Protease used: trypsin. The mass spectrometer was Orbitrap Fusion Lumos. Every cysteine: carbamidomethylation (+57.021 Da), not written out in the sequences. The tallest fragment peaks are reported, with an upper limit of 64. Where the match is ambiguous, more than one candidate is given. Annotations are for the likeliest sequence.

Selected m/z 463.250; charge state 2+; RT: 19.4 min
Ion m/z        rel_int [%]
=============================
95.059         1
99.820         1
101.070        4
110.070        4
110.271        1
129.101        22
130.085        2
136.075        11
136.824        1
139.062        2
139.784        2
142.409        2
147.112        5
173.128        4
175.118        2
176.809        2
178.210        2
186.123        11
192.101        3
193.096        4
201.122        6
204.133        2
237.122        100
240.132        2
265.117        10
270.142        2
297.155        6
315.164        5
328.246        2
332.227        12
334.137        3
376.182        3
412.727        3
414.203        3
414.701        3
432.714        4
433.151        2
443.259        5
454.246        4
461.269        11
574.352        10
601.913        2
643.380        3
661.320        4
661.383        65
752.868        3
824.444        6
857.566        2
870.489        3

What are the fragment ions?
129.101 = y1-H2O; 130.085 = y1-NH3; 136.075 = Y immonium; 147.112 = y1; 173.128 = int(SI-CO); 186.123 = int(GK); 201.122 = int(SI); 237.122 = a2; 265.117 = b2; 297.155 = int(EGK-H2O); 315.164 = int(EGK); 332.227 = y3; 334.137 = b3-H2O; 412.727 = y7(2+); 443.259 = y4-H2O; 454.246 = precursor-H2O(2+); 461.269 = y4; 574.352 = y5; 643.380 = y6-H2O; 661.383 = y6; 824.444 = y7

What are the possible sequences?
TYSIEGKK
Confidence: firm, 98%

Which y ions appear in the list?
y1, y3, y4, y5, y6 and y7.

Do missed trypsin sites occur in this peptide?
1 (after K7).